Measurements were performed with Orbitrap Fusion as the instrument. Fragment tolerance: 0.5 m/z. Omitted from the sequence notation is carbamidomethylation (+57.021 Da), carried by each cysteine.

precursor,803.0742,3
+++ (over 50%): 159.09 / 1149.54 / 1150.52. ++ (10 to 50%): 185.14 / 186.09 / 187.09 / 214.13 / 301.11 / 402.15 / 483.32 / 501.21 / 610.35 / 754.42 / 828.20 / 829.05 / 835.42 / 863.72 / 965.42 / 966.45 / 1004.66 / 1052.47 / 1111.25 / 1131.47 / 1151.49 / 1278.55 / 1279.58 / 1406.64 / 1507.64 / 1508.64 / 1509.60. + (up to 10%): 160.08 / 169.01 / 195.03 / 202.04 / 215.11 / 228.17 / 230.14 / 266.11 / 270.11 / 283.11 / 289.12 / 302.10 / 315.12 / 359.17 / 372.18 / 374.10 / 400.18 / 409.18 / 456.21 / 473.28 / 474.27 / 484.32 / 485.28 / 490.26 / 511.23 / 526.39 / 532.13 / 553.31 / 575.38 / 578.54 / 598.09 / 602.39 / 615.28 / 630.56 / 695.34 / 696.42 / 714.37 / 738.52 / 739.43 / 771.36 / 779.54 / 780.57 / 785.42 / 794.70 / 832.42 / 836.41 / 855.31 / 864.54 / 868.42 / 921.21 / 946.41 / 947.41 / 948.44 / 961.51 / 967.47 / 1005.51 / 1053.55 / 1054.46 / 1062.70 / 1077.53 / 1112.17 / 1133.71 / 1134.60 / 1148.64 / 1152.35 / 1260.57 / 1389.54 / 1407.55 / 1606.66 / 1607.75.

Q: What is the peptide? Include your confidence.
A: {"SVNVSSNLVTQEPSPEETSTK[Label:13C(6)15N(2)]R[Label:13C(6)15N(4)]": 0.99}

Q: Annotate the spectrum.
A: y1 185.14; y5 610.35; y6 739.43; y7 868.42; y8 965.42; y8 2+ 483.32; y9 1052.47; y10 1149.54; y10 2+ 575.38; y11 1278.55; y12 1406.64; y13 1507.64; y13 2+ 754.42; y14 1606.66; y18 2+ 1004.66; y20 2+ 1111.25; b2 187.09; b3 301.11; b4 400.18; b10 2+ 501.21; y8-H2O 947.41; y10-H2O 1131.47; y11-H2O 1260.57; b2-H2O 169.01; b3-H2O 283.11; a2 159.09; a4 372.18; y8 iso1 966.45; y9 iso1 1053.55; y10 iso1 1150.52; y11 iso1 1279.58; y12 iso1 1407.55; y13 iso1 1508.64; y14 iso1 1607.75

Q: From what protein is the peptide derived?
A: Zinc finger protein 184 (ZNF184, Q99676), residues 186 to 207.